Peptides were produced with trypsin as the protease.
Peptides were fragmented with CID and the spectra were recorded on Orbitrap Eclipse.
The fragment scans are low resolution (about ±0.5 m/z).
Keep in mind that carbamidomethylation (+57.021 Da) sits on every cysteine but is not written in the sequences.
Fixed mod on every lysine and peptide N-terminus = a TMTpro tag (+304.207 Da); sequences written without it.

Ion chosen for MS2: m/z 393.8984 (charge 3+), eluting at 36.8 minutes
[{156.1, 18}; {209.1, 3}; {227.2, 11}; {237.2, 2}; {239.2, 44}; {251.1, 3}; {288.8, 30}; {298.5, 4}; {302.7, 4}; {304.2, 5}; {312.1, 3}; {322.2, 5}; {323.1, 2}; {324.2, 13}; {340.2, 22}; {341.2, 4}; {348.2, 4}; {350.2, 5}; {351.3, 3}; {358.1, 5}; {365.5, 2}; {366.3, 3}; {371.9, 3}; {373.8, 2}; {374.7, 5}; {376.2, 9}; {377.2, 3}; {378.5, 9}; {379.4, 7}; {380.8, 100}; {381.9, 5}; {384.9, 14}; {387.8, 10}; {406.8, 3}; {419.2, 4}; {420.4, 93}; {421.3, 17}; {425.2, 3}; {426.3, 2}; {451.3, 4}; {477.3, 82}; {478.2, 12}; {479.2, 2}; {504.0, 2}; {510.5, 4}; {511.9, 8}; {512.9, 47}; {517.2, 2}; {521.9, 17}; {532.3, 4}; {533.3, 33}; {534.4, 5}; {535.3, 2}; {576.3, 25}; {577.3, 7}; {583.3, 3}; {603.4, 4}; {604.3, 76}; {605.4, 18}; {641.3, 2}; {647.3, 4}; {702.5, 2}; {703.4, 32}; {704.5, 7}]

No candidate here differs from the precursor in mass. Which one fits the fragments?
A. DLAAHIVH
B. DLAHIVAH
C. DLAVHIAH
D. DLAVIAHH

Answer: C
Matching b and y ions: 11 for A, 12 for B, 15 for C and 13 for D.

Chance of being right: 99%
Peak assignments:
380.8 → y(7)^2+
420.4 → b(1)
477.3 → y(4) or b(6)^2+
604.3 → b(3)
512.9 → b(7)^2+
239.2 → y(4)^2+
533.3 → b(2)
703.4 → b(4)
288.8 → y(5)^2+
576.3 → y(5)
340.2 → y(3)
156.1 → y(1)
605.4 → b(3) isotope
421.3 → b(1) isotope
324.2 → y(6)^2+
227.2 → y(2)
704.5 → b(4) isotope
577.3 → y(5) isotope
322.2 → y(3)-H2O
534.4 → b(2) isotope
647.3 → y(6)
209.1 → y(2)-H2O